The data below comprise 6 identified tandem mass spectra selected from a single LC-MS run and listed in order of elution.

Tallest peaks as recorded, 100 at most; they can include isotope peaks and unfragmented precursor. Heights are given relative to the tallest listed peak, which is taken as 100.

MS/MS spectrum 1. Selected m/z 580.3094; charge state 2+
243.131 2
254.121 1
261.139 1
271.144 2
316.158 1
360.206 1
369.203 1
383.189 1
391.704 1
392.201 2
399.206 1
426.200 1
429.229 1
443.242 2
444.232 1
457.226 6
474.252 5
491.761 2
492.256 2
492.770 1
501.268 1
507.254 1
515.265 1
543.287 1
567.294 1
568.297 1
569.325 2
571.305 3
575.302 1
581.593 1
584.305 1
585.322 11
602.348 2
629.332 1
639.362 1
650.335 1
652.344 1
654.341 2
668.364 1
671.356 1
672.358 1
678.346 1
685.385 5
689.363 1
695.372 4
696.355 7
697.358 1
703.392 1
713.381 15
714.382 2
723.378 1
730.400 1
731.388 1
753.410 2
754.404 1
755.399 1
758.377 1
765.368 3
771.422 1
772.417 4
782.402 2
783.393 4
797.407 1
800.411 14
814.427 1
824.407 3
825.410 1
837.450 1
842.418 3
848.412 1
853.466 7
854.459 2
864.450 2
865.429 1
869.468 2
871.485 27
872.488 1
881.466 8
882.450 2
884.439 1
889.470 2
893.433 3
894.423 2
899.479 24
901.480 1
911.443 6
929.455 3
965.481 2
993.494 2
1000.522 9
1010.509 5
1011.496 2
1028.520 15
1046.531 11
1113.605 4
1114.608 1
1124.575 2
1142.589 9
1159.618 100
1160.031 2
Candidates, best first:
#1 NRWKQSVEL, probability 0.99
Annotated peaks: y_2-H2O 243.131 | b_2-NH3 254.121 | y_2 261.139 | y_3 360.206 | b_6-H2O++ 391.704 | b_6-NH3++ 392.201 | a_3 429.229 | internal WKQ 443.242 | b_3 457.226 | precursor-H2O++ 571.305 | y_5 575.302 | b_4 585.322 | y_6-H2O 685.385 | b_5-H2O 695.372 | b_5-NH3 696.355 | b_5-NH3 isotope 697.358 | y_6 703.392 | b_5 713.381 | b_5 isotope 714.382 | a_6 772.417 | b_6-H2O 782.402 | b_6-NH3 783.393 | b_6 800.411 | a_7 871.485 | a_7 isotope 872.488 | b_7-H2O 881.466 | b_7-NH3 882.450 | y_7 889.470 | b_7 899.479 | a_8 1000.522 | b_8-H2O 1010.509 | b_8-NH3 1011.496 | b_8 1028.520 | precursor 1159.618

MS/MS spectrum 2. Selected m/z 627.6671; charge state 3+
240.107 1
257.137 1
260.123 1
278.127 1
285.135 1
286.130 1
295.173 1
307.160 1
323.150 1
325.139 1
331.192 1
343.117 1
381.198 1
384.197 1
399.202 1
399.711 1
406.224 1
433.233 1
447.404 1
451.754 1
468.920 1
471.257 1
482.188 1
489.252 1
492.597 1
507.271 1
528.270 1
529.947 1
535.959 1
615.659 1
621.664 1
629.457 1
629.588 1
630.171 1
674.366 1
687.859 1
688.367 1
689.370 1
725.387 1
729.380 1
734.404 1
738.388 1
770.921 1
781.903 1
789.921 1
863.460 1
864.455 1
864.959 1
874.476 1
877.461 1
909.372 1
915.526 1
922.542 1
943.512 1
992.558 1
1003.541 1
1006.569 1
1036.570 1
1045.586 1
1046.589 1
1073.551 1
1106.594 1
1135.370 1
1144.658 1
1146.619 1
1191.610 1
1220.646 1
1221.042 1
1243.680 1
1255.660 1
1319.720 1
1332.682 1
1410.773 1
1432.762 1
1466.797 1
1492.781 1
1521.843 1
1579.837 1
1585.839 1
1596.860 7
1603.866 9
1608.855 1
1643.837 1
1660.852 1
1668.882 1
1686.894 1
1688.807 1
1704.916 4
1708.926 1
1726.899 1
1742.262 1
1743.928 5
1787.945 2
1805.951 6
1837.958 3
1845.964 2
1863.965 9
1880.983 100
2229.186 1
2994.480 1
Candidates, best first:
#1 HFWGLRVRGQHTKTTG, probability 0.90
Annotated peaks: a_2 257.137 | y_3-H2O 260.123 | b_2 285.135 | internal TKT 331.192 | y_4 406.224 | y_5 507.271 | precursor-H2O+++ 621.664 | b_11++ 687.859 | b_11++ isotope 688.367 | b_12-H2O++ 729.380 | b_12++ 738.388 | y_14-H2O++ 789.921 | y_15-H2O++ 863.460 | b_10-NH3 1220.646 | y_13 1410.773 | y_14-NH3 1579.837 | b_13-H2O 1585.839 | y_14 1596.860 | b_13 1603.866 | b_14-H2O 1686.894 | b_14 1704.916 | y_15-NH3 1726.899 | y_15 1743.928 | b_15-H2O 1787.945 | b_15 1805.951 | precursor 1880.983

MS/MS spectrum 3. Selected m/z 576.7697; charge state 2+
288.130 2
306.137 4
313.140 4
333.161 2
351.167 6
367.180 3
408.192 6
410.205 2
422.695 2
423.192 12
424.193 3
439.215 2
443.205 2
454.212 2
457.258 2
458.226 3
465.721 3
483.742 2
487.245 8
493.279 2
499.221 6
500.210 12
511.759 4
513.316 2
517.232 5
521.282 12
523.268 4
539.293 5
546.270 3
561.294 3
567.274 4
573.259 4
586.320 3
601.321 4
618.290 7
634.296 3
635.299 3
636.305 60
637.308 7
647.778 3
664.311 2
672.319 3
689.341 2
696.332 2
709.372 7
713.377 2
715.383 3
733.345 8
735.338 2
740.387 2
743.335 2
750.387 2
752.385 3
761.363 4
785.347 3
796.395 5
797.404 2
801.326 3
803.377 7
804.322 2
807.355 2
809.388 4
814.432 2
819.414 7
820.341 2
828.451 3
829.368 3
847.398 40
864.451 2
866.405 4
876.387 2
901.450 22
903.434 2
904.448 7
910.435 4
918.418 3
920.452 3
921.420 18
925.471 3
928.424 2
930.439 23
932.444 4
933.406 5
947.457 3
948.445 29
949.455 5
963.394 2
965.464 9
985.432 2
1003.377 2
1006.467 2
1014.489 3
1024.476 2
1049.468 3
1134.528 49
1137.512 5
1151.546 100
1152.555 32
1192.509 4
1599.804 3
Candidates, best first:
#1 NVHGLDPNTW, probability 0.99
Annotated peaks: y_2-H2O 288.130 | y_2 306.137 | b_3-H2O 333.161 | b_3 351.167 | b_7++ 367.180 | b_4 408.192 | internal HGLD 423.192 | internal HGLD isotope 424.193 | b_9-H2O++ 465.721 | a_5 493.279 | y_4-H2O 499.221 | y_4-NH3 500.210 | y_4 517.232 | b_5 521.282 | b_6-H2O 618.290 | b_6 636.305 | b_6 isotope 637.308 | b_7 733.345 | y_7-NH3 785.347 | b_8-H2O 829.368 | b_8 847.398 | a_9 920.452 | y_8-H2O 921.420 | b_9-H2O 930.439 | b_9 948.445 | b_9 isotope 949.455

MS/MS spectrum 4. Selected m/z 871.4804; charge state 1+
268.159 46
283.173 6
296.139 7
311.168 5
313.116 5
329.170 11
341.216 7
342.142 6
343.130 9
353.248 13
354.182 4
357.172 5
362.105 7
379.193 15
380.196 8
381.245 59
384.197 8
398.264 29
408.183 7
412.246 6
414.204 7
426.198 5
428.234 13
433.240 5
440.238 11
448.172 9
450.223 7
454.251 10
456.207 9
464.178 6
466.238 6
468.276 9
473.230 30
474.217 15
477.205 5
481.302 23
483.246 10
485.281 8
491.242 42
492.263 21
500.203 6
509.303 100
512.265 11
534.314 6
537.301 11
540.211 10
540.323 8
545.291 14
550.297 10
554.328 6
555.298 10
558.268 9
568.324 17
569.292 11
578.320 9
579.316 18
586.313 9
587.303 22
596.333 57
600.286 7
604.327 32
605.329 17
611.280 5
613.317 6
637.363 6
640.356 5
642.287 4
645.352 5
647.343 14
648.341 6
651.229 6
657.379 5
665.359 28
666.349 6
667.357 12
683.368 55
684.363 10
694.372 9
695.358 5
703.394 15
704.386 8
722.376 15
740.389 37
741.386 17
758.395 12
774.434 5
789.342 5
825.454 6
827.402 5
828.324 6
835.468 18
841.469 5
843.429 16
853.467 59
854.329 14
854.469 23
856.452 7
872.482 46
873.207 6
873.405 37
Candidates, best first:
#1 PAVLQSSGL, probability 0.99
Annotated peaks: b_3 268.159 | internal VLQ 341.216 | a_4 353.248 | b_4 381.245 | internal AVLQ 412.246 | y_5-H2O 473.230 | y_5-NH3 474.217 | y_5 491.242 | b_5 509.303 | b_6-H2O 578.320 | b_6-NH3 579.316 | y_6-H2O 586.313 | y_6-NH3 587.303 | b_6 596.333 | y_6 604.327 | y_6 isotope 605.329 | b_7-H2O 665.359 | b_7-NH3 666.349 | b_7 683.368 | b_7 isotope 684.363 | y_7 703.394 | y_7 isotope 704.386 | b_8-H2O 722.376 | b_8 740.389 | b_8 isotope 741.386 | y_8 774.434 | precursor-H2O 853.467 | precursor-H2O isotope 854.469

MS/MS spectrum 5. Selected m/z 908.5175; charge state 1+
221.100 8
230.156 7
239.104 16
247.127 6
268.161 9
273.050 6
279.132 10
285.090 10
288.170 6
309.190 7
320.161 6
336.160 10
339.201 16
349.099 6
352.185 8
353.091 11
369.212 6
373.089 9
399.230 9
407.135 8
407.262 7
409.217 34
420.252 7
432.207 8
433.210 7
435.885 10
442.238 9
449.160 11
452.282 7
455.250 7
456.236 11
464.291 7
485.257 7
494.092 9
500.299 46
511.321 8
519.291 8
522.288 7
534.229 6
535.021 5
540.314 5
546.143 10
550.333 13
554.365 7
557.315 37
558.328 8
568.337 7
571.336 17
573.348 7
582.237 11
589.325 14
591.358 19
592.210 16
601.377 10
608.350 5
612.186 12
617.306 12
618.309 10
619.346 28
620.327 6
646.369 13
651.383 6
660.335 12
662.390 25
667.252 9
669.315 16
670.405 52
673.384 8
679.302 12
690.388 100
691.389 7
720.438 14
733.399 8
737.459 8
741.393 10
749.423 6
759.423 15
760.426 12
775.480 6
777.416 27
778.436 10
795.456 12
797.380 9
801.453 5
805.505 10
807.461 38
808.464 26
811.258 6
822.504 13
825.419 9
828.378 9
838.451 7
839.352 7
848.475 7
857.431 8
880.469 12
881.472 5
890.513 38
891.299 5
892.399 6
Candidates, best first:
#1 THLGPLASL, probability 0.99
Annotated peaks: b_2 239.104 | internal LGP 268.161 | internal GPLA 339.201 | b_3 352.185 | internal PLAS 369.212 | b_4 409.217 | y_5 500.299 | y_6 557.315 | y_6 isotope 558.328 | a_6 591.358 | b_6 619.346 | a_7 662.390 | y_7 670.405 | b_7 690.388 | b_7 isotope 691.389 | a_8 749.423 | b_8 777.416 | y_8 807.461 | y_8 isotope 808.464 | precursor-H2O 890.513

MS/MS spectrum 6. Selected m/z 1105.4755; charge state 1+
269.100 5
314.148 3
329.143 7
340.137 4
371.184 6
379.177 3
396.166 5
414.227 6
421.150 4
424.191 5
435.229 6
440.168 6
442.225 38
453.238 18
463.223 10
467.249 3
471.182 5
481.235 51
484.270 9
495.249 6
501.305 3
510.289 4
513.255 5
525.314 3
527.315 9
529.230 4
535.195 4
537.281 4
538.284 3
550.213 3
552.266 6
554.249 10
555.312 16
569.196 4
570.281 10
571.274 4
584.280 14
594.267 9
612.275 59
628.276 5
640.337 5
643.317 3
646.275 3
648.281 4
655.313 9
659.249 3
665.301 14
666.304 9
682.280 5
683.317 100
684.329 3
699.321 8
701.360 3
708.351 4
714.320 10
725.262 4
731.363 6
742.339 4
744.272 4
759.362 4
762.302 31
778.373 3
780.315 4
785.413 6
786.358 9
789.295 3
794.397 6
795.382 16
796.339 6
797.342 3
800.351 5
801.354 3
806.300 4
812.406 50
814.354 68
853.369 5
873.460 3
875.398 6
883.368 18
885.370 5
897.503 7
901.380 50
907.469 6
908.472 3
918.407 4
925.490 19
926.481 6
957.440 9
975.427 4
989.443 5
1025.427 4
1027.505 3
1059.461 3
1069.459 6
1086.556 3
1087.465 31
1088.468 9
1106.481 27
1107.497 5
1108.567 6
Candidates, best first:
#1 ETLHMAMSW, probability 0.99
Annotated peaks: internal HM 269.100 | internal HMA 340.137 | internal MAMS 421.150 | a_4 453.238 | b_4-H2O 463.223 | internal HMAM 471.182 | b_4 481.235 | a_5 584.280 | b_5-H2O 594.267 | b_5 612.275 | a_6 655.313 | b_6-H2O 665.301 | b_6-H2O isotope 666.304 | b_6 683.317 | b_6 isotope 684.329 | y_6-H2O 744.272 | y_6 762.302 | a_7 786.358 | b_7-H2O 796.339 | b_7-H2O isotope 797.342 | b_7 814.354 | y_7 875.398 | b_8-H2O 883.368 | b_8 901.380 | precursor-H2O 1087.465 | precursor-H2O isotope 1088.468

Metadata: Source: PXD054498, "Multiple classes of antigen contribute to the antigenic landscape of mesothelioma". The biological source of the sample is Homo sapiens. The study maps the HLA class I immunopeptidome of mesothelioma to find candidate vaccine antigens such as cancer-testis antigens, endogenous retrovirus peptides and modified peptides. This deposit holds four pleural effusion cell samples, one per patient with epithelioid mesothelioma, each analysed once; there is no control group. Recorded for this sample: material: pleural effusion cells; clinical group: epithelioid malignant pleural mesothelioma; extract: HLA class I peptides (W6/32 immunoprecipitation). No digest: the peptides were measured without adding a protease. The mass spectrometer used for acquisition was Bruker Daltonics timsTOF series.